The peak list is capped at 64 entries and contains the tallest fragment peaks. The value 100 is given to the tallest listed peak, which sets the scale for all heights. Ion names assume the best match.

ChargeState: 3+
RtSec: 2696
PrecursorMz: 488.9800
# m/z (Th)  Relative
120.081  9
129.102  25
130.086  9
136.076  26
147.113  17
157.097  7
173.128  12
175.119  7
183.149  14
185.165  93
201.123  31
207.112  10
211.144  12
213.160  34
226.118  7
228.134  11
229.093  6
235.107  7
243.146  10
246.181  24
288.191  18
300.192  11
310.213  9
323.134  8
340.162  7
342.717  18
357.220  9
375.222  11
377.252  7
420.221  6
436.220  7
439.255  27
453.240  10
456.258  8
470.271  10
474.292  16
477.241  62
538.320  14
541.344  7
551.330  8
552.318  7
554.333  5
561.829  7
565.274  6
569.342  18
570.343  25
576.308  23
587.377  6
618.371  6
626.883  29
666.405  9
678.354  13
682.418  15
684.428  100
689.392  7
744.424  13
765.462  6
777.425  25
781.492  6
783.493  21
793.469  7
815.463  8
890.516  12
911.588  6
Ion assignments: 147.113 is y1, 246.181 is y2, 375.222 is y3, 474.292 is y4, 587.377 is y5, 684.428 is y6, 342.717 is y6^2+, 783.493 is y7, 911.588 is y8, 570.343 is y10^2+, 626.883 is y11^2+, 213.160 is b2, 554.333 is b5, 682.418 is b6, 781.492 is b7, 129.102 is y1-H2O, 130.086 is y1-NH3, 561.829 is y10-NH3^2+, 618.371 is y11-NH3^2+, 185.165 is a2, 183.149 is internal PL-CO, 211.144 is internal PL, 228.134 is internal IN, 229.093 is internal NN, 243.146 is internal NK, 310.213 is internal VPL, 439.255 is internal PLVE, 456.258 is internal NNKV, 470.271 is internal INNK, 538.320 is internal PLVEV
Top candidate: VIINNKVPLVEVK, 90%
Cleavages seen: 10 of 12; Protein: Dynein axonemal intermediate chain 7 (DNAI7, Q6TDU7); Protein positions: 582-594; Species: Homo sapiens; Residues whose order the peaks leave open: V1-I2

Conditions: The specimen is from Homo sapiens. Ions fragmented via HCD.